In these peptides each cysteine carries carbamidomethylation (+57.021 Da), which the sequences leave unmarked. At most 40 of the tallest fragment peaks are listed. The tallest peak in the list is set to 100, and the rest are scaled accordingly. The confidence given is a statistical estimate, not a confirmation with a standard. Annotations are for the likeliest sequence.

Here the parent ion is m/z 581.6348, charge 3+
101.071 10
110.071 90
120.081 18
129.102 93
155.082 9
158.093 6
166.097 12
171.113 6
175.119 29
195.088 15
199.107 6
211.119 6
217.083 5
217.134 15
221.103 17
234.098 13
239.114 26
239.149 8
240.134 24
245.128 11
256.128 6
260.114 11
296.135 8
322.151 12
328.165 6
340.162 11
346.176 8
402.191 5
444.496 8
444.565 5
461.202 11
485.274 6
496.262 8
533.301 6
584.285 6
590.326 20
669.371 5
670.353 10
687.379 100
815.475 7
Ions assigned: y1 +R 175.119; y5 533.301; y6 +G 590.326; y7 +P 687.379; y8 +K 815.475; b2 +HT 239.114; b3 +T 340.162; b5 +PF 584.285; y1-NH3 158.093; y7-H2O 669.371; y7-NH3 670.353; b2-H2O 221.103; b3-H2O 322.151; a2 211.119; internal PG 155.082; internal GL 171.113; internal TP 199.107; internal TD 217.083; internal PF-CO 217.134; internal PF 245.128; internal PGT 256.128; internal TPF-H2O 328.165; internal TPF 346.176; internal PFTD 461.202; imm Q 101.071; imm H 110.071; imm F 120.081
Ranking:
1) HTTPFTDQKPGTSGLR [confident]
Modifications: none
Formula: C75H119N23O25
Calculated mass: 1741.8747 Da
Matched intensity: 68%
Bonds covered: 8 of 15
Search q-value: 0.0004
Stretches of unproven order: H1-T2, P4-F5, T6-Q8, T12-L15

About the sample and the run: Organisms in this study: Rattus norvegicus and Clonorchis sinensis. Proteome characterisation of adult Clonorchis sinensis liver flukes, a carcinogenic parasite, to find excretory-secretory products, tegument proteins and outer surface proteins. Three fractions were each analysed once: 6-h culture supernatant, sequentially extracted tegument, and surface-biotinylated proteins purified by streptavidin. Sample conditions: time: adult stage. Protein cleavage by trypsin. Mass spectrometer: LTQ Orbitrap Elite.